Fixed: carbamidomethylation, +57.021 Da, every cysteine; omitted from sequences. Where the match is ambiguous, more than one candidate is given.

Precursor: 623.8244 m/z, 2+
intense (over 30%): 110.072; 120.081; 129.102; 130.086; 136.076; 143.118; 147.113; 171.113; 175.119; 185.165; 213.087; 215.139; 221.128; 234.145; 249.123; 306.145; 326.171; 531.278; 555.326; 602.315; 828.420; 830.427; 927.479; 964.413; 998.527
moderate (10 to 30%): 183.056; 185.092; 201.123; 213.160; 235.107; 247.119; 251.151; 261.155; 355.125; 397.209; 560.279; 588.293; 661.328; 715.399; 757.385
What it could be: {"TFGLASDSPVPR": "confident, 99%"}
Modifications: none
Chemical formula: C55H87N15O18
Calculated monoisotopic mass: 1245.6354 Da
Mass error: -0.9 ppm
Explained intensity: 29%
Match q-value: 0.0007
Precursor neutral mass: 1245.634 Da
Stretches of unproven order: T1-F2, S6-D7, S8-P11
Fragment assignments:
ion	m/z
imm. F	120.081
y1+	175.119
a2+	221.128
b2+	249.123
b3+	306.145
y5+	555.326
y7+	757.385
y8+	828.420
y10+	998.527

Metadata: Species listed for the study: Spodoptera frugiperda and Trichoplusia ni. Sample details: strain: Sf21; material: cells; extract: tryptic peptides, high pH reversed-phase prefractionated; method: MaxQuant Andromeda peak list, HCD FTMS. The sample was digested using trypsin. Peaks come from MaxQuant's processed lists, in which most multiply charged fragments are given as 1+.